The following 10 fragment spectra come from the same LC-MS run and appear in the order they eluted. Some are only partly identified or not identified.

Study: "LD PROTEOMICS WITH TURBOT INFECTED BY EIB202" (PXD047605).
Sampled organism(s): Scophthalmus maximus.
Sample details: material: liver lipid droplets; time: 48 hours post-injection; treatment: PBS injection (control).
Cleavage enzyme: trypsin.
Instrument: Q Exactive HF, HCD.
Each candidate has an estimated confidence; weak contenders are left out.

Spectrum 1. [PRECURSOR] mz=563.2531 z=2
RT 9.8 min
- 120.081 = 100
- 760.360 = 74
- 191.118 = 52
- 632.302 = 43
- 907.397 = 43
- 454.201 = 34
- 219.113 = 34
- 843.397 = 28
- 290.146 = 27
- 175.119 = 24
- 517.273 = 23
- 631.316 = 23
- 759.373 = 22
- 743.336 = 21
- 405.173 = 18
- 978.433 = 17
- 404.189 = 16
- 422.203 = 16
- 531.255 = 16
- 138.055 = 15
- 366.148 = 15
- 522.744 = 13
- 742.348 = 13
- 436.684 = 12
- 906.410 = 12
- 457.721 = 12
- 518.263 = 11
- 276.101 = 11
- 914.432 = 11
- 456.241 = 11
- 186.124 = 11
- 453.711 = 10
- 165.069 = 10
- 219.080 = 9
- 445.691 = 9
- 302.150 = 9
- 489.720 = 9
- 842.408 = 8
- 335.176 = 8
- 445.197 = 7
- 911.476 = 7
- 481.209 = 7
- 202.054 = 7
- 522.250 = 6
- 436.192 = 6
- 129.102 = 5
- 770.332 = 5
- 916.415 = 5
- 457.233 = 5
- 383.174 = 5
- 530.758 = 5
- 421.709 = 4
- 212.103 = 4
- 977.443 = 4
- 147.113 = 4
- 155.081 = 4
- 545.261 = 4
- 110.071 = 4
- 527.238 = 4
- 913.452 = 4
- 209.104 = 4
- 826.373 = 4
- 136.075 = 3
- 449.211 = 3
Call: FAM(ox)QN(deam)LNDR
ID confidence: 70%
Also possible: FAM(ox)QNLN(deam)DR (25%)
These differ only in where the modification sits.
Fragment annotation for the leading candidate:
120.081	imm. F
175.119	y1
191.118	a2
219.080	AM(ox) internal
219.113	b2
276.101	M(ox)Q internal
290.146	y2
302.150	b3-CH4SO
366.148	b3
404.189	y3
422.203	y7-CH4SO++
445.197	y7-H2O++
445.691	y7-NH3++
454.201	y7++
457.721	y8-CH4SO++
481.209	y8-NH3++
489.720	y8++
517.273	y4
531.255	precursor-CH4SO++
632.302	y5
742.348	y6-H2O
743.336	y6-NH3
760.360	y6
843.397	y7-CH4SO
907.397	y7
914.432	y8-CH4SO
978.433	y8

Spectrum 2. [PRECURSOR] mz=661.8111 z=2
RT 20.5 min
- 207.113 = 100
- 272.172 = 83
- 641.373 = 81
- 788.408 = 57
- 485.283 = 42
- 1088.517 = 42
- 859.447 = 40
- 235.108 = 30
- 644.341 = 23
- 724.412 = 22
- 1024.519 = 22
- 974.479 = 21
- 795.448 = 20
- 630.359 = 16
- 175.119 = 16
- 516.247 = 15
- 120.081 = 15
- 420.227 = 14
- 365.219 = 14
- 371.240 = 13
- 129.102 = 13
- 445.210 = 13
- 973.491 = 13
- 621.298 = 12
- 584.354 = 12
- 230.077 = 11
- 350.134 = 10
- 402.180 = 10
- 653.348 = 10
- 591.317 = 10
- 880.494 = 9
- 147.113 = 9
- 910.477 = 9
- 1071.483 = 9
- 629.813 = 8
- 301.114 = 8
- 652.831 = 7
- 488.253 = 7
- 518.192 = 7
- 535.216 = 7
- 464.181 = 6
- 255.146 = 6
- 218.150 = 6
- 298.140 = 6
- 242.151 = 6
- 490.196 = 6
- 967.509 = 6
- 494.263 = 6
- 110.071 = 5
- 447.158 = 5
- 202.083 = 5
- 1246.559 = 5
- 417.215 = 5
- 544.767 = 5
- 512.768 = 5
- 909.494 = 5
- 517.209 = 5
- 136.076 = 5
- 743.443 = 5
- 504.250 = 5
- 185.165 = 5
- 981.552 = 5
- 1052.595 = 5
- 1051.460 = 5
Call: SFN(deam)NAM(ox)GVNVPR
ID confidence: 95%
Fragment annotation:
120.081	imm. F
175.119	y1
202.083	N(deam)N-CO internal
207.113	a2
230.077	N(deam)N internal
235.108	b2
255.146	y2-NH3
272.172	y2
301.114	N(deam)NA internal
350.134	b3
371.240	y3
464.181	b4
485.283	y4
517.209	b5-H2O
518.192	b5-NH3
535.216	b5
544.767	y10++
584.354	y5
629.813	precursor-CH4SO++
641.373	y6
724.412	y7-CH4SO
788.408	y7
795.448	y8-CH4SO
859.447	y8
909.494	y9-CH4SO
973.491	y9
1024.519	y10-CH4SO
1051.460	b10
1071.483	y10-NH3
1088.517	y10

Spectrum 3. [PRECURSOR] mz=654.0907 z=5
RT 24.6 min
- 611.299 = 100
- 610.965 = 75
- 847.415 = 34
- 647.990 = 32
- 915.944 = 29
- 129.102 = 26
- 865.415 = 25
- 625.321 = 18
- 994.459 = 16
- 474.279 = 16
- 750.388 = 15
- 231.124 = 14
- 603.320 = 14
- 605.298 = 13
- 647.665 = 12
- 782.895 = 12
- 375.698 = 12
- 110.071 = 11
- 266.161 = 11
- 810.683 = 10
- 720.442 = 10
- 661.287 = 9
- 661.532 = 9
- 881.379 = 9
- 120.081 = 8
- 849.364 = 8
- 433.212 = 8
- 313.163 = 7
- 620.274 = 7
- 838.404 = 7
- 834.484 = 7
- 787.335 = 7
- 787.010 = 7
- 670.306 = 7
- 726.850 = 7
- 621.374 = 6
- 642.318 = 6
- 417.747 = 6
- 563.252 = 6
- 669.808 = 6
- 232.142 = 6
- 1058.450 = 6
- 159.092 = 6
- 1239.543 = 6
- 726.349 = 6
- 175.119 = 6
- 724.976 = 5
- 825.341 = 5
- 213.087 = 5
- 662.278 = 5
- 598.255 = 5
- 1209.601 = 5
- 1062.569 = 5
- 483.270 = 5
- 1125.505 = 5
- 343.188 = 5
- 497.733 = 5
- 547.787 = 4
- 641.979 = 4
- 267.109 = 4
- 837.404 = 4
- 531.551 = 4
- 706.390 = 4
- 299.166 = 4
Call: WRPGQPDAWTN(deam)HGLGPGDEDC(cam)AHLHNDGR
ID confidence: 65%
Also possible: WRPGQPDAWTNHGLGPGDEDC(cam)AHLHNDGR selected as M+1 (15%)
A deamidated peptide is hard to tell from a heavier isotope of the unmodified one.
Fragment annotation for the leading candidate:
110.071	imm. H
159.092	imm. W
175.119	y1
232.142	y2
313.163	b5++
343.188	b2
531.551	y14+++
625.321	b5
662.278	y11++
724.976	y20+++
787.010	y21+++
810.683	y22+++
825.341	y15++
837.404	b7
881.379	y24+++

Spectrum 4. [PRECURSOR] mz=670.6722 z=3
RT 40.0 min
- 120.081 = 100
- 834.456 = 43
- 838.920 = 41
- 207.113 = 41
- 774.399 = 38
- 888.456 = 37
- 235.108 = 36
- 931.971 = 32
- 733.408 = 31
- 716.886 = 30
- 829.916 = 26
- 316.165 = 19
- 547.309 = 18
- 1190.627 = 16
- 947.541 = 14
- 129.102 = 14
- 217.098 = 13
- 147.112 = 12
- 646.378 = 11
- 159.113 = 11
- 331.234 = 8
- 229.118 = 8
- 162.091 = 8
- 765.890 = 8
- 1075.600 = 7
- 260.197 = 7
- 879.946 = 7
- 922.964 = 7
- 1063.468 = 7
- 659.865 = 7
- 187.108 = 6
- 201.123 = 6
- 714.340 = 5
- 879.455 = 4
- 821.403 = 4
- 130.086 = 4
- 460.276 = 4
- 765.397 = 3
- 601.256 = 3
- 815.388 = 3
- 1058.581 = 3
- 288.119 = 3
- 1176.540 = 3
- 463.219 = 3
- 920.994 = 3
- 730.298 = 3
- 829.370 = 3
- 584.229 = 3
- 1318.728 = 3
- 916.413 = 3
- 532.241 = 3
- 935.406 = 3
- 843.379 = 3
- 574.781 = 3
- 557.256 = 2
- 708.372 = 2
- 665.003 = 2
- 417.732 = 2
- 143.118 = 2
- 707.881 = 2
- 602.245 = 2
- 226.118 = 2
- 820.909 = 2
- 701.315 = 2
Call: FSVEN(deam)NKDQLTSVSEALK
ID confidence: 90%
Also possible: FSVENN(deam)KDQLTSVSEALK (5%)
These differ only in where the modification sits.
Fragment annotation for the leading candidate:
120.081	imm. F
129.102	y1-H2O
130.086	y1-NH3
147.112	y1
159.113	SV-CO internal
187.108	SV internal
201.123	VE-CO internal
207.113	a2
217.098	b2-H2O
229.118	VE internal
235.108	b2
260.197	y2
288.119	SEA internal
316.165	b3-H2O
331.234	y3
417.732	y8++
460.276	y4
463.219	b4
532.241	b9++
547.309	y5
646.378	y6
659.865	y12++
665.003	precursor-NH3+++
707.881	y13-H2O++
708.372	y13-NH3++
716.886	y13++
733.408	y7
765.397	y14-H2O++
765.890	y14-NH3++
774.399	y14++
829.916	y15-H2O++
834.456	y8
838.920	y15++
879.455	y16-H2O++
879.946	y16-NH3++
888.456	y16++
922.964	y17-H2O++
931.971	y17++
935.406	b8
947.541	y9
1058.581	y10-NH3
1063.468	b9
1075.600	y10
1190.627	y11
1318.728	y12

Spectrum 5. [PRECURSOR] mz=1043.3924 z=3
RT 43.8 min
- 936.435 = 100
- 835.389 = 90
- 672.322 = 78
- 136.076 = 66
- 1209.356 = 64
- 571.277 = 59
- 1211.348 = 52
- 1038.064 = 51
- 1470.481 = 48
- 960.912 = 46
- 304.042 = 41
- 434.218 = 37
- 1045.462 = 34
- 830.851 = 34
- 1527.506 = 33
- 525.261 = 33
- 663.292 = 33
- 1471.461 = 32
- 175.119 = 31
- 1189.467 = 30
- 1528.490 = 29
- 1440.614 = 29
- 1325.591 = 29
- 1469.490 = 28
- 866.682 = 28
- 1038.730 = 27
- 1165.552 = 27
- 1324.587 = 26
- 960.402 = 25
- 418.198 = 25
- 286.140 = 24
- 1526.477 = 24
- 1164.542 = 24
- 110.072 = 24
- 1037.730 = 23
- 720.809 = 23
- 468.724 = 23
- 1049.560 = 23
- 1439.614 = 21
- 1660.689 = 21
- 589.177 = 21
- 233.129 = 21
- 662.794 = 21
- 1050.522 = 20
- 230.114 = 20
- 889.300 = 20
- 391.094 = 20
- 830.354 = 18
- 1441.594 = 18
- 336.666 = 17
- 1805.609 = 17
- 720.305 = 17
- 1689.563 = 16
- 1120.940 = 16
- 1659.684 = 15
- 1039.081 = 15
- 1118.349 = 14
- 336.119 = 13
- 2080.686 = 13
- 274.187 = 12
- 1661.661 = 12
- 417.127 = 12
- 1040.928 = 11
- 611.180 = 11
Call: C(pyrocam)C(cam)LDGYHC(cam)C(cam)PYGYDC(cam)DLTYTHC(cam)VR
ID confidence: 90%
Fragment annotation:
110.072	imm. H
136.076	imm. Y
175.119	y1
274.187	y2
286.140	y4++
304.042	b2
336.119	DGY internal
336.666	y5++
391.094	DC(cam)D internal
417.127	b3
418.198	y6++
434.218	y3
468.724	y7++
525.261	y8++
571.277	y4
589.177	b5
662.794	y10++
663.292	y10++ M+1
672.322	y5
720.305	y11++
720.809	y11++ M+1
830.354	y13++
830.851	y13++ M+1
835.389	y6
889.300	b7
936.435	y7
960.402	y15++
960.912	y15++ M+1
1037.730	precursor-NH3+++
1038.064	precursor-NH3+++ M+1
1164.542	y9
1165.552	y9 M+1
1209.356	b9
1324.587	y10
1325.591	y10 M+1
1439.614	y11
1440.614	y11 M+1
1469.490	b11
1470.481	b11 M+1
1526.477	b12
1659.684	y13
1660.689	y13 M+1
1689.563	b13

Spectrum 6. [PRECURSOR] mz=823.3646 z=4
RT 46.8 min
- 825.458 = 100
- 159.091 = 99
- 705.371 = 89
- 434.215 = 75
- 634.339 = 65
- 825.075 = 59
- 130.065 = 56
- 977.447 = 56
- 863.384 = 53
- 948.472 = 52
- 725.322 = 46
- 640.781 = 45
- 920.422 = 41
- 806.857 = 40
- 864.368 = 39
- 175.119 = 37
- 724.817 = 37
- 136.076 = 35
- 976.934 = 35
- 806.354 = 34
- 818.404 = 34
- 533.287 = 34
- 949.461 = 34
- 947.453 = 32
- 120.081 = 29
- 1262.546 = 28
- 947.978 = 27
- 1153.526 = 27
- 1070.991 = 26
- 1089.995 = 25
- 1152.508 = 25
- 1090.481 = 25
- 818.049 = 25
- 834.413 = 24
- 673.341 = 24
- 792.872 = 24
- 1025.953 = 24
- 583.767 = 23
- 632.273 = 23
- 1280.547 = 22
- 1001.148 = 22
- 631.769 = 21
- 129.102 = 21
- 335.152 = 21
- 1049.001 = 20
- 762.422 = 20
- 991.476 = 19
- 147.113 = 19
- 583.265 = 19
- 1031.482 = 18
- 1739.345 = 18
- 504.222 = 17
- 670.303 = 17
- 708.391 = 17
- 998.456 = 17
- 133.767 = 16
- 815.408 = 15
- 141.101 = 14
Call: VEFH(cam)HGDQWSPAYNLNWGM(ox)NEATVVC(cam)R
ID confidence: 20%
Also possible: VEFHH(cam)GDQWSPAYNLNWGM(ox)NEATVVC(cam)R (20%); (cam)-VEFHHGDQWSPAYNLNWGM(ox)NEATVVC(cam)R (20%)
These differ only in where the modification sits.
Fragment annotation for the leading candidate:
120.081	imm. F
136.076	imm. Y
159.091	imm. W
175.119	y1
335.152	y2
434.215	y3
504.222	b8++
533.287	y4
631.769	b10-H2O++
632.273	b10-NH3++
634.339	y5
640.781	b10++
705.371	y6
724.817	b12++
725.322	b12++ M+1
806.354	b13++
806.857	b13++ M+1
834.413	y7
863.384	b14++
948.472	y8
976.934	b16++
1089.995	b18-NH3++
1152.508	y10
1262.546	b10-H2O
1280.547	b10

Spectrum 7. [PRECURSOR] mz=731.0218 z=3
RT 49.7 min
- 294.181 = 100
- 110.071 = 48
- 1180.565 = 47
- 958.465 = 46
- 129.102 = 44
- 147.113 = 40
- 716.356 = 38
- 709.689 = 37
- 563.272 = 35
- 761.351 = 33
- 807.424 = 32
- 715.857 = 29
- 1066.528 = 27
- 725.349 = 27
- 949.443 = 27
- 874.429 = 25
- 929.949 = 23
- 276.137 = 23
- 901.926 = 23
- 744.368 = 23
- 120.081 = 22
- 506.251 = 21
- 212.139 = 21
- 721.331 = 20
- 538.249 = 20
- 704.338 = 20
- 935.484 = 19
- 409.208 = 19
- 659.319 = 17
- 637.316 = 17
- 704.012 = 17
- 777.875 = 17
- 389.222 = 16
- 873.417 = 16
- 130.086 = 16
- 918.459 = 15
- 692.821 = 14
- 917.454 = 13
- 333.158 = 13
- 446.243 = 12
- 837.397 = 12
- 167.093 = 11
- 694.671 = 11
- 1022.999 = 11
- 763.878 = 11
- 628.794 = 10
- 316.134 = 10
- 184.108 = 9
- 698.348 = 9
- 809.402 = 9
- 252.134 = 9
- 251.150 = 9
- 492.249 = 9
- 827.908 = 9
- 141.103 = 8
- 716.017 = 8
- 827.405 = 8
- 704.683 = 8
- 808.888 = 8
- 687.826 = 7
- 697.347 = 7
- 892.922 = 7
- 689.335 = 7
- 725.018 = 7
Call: M(ox)KLE(cam)ADLHNMQGLVEDFK
ID confidence: 20%
Also possible: M(ox)K(cam)LEADLHNMQGLVEDFK (20%); (cam)-M(ox)KLEADLHNMQGLVEDFK (20%); M(ox)KLEAD(cam)LHNMQGLVEDFK (10%)
These differ only in where the modification sits.
Fragment annotation for the leading candidate:
110.071	imm. H
120.081	imm. F
129.102	y1-H2O
130.086	y1-NH3
147.113	y1
212.139	b2-CH4SO
251.150	LH internal
276.137	b2
294.181	y2
389.222	b3
409.208	y3
506.251	b8++
538.249	y4
563.272	b9++
628.794	b10++
637.316	y5
659.319	y11++
692.821	b11++
697.347	b6-CH4SO
709.689	precursor-CH4SO+++
715.857	y12++
716.356	y12++ M+1
721.331	b12++
725.018	precursor-H2O+++
725.349	precursor-NH3+++
761.351	b6
777.875	b13++
807.424	y7
808.888	y14++
827.405	b14++
827.908	b14++ M+1
874.429	b7
892.922	y15-H2O++
901.926	y15++
918.459	y8-NH3
935.484	y8
949.443	b16++
958.465	y16++
1066.528	y9
1180.565	y10

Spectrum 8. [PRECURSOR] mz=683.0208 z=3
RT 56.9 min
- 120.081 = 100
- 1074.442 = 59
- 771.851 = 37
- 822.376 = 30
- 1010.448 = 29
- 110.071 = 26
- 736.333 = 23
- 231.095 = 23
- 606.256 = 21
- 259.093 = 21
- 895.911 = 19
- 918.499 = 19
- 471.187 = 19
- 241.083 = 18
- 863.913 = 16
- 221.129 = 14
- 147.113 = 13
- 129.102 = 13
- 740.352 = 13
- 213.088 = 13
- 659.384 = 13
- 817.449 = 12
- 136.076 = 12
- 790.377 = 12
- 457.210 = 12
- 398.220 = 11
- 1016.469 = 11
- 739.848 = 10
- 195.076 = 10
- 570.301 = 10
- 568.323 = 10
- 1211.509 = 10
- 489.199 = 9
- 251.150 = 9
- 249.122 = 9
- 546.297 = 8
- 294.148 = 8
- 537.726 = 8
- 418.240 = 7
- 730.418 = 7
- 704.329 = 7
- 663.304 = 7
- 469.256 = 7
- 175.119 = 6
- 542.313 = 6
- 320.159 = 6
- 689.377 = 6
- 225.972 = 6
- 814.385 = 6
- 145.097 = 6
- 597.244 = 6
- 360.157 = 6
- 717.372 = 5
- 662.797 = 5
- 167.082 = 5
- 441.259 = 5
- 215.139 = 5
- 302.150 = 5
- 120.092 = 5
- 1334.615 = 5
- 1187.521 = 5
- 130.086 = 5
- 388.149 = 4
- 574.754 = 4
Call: IN(deam)KEDNVMAITSALQTAAR
ID confidence: 45%
Also possible: INKEDN(deam)VMAITSALQTAAR (40%)
These differ only in where the modification sits.
Fragment annotation for the leading candidate:
175.119	y1
418.240	y4
546.297	y5
659.384	y6
730.418	y7
814.385	b7
817.449	y8
918.499	y9
1016.469	b9

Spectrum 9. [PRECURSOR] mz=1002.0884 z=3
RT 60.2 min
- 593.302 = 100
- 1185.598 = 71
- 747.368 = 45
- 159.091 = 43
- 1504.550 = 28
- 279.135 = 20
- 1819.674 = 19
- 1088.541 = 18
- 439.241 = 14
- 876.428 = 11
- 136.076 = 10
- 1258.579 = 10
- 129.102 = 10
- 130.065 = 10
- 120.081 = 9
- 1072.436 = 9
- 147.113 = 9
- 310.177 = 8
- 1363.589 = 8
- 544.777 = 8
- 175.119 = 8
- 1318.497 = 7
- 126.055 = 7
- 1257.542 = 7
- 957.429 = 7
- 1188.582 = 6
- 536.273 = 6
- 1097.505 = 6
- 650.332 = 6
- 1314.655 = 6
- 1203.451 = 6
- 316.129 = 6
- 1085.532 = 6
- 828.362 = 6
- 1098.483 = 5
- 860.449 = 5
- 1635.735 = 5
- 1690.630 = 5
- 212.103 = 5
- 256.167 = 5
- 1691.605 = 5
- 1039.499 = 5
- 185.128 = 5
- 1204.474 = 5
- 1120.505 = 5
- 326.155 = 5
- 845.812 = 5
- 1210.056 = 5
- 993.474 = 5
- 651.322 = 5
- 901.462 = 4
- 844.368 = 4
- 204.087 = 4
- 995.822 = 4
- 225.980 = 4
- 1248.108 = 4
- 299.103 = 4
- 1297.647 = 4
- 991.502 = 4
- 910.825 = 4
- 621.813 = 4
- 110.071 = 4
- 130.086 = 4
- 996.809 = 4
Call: KPE(cam)DWDEDMDGEWEPPMIPNPEYK
ID confidence: 25%
Also possible: KPED(cam)WDEDMDGEWEPPMIPNPEYK (15%); KPEDWD(cam)EDMDGEWEPPMIPNPEYK (15%)
These differ only in where the modification sits.
Fragment annotation for the leading candidate:
129.102	y1-H2O
130.086	y1-NH3
136.076	imm. Y
147.113	y1
159.091	imm. W
212.103	PN internal
310.177	y2
316.129	EW internal
326.155	PPM internal
439.241	PPMI internal
536.273	y4
544.777	y9++
593.302	y10++
650.332	PPMIPN internal
747.368	y6
828.362	b6
845.812	b13++
860.449	y7
991.502	y8
1072.436	b8
1088.541	y9
1185.598	y10
1203.451	b9
1314.655	y11
1318.497	b10
1504.550	b12
1690.630	b13
1819.674	b14

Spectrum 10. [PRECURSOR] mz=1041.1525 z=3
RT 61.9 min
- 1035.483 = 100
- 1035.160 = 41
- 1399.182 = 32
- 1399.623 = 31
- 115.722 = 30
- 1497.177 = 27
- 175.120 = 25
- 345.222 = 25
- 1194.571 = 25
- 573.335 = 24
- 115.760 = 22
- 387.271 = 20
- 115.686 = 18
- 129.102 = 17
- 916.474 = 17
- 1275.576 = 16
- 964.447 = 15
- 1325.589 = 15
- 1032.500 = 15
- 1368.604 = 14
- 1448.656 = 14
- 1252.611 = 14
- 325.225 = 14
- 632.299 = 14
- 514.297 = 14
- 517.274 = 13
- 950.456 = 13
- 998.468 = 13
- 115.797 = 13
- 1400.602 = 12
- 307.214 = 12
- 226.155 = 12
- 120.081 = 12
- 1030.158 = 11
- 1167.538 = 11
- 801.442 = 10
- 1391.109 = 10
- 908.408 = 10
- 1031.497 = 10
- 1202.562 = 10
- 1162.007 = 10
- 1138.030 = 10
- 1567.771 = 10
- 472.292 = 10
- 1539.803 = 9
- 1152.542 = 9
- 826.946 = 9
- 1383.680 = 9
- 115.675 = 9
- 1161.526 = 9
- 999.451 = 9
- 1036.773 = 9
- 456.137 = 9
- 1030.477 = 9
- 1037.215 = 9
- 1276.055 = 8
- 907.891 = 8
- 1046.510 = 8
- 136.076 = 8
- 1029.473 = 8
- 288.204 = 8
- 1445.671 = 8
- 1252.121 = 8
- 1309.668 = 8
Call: KPVFSNDTITNSENMNIYDDIDADVLR, carrying a sodium ion in place of a proton (+21.982 Da) at an undetermined site
ID confidence: 90%
Fragment annotation:
120.081	imm. F
136.076	imm. Y
175.120	y1
226.155	b2
288.204	y2
307.214	b3-H2O
325.225	b3
387.271	y3
472.292	b4
573.335	y5
801.442	y7
907.891	b16++
916.474	y8
964.447	b17++
1031.497	y9
1035.160	precursor-H2O+++
1035.483	precursor-NH3+++
1167.538	y20++
1194.571	y10
1325.589	y23++
1448.656	y25++
1497.177	y26++